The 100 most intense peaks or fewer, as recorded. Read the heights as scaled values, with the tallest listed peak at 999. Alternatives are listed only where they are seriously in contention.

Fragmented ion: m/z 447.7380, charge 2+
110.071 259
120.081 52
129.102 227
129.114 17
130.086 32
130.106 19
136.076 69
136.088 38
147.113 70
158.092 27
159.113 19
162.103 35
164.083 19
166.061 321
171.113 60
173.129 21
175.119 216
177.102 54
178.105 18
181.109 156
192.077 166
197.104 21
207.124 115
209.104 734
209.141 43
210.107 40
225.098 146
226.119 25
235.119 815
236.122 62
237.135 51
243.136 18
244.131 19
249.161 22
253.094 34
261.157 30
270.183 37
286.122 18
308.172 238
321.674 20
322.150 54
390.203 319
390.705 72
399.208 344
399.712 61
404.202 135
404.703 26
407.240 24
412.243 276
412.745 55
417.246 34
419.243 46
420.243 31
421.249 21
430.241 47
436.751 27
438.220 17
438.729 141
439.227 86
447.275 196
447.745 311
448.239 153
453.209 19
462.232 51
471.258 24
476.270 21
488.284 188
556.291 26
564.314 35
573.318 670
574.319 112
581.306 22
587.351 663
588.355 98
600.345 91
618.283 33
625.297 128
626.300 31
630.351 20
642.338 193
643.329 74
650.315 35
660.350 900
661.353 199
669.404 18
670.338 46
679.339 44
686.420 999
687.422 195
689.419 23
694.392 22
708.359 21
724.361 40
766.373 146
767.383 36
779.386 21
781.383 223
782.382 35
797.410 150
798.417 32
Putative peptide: IGVYSNNK
Match probability: 90%
Modifications: none; Calculated monoisotopic mass: 893.4607 Da; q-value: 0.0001
Assigned peaks: 129.102 y(1)-H2O, 781.383 y(7), 438.729 precursor-H2O^2, 625.297 y(5), 439.227 precursor-H2O^2 M+1, 147.113 y(1), 136.076 imm Y, 171.113 b(2), 462.232 y(4), 724.361 y(6), 270.183 b(3), 782.382 y(7) M+1, 130.086 y(1)-NH3, 626.300 y(5) M+1, 261.157 y(2), 244.131 y(2)-NH3, 130.106 y(1)-H2O M+1
Probable second peptide in the scan: AHVVALER (2+), giving 175.119 y(1), 209.104 b(2), 308.172 b(3), 407.240 b(4), 417.246 y(3), 488.284 y(4), 587.351 y(5), 686.420 y(6)

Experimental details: Organisms in this study: Cellulophaga lytica and Pseudosulfitobacter pseudonitzschiae. Conditions of this sample: material: cells from agar colonies; medium: RMAR agar (1.2% agar). Proteolytic enzyme: trypsin. Note that the data were acquired on Orbitrap Exploris 480 with HCD fragmentation.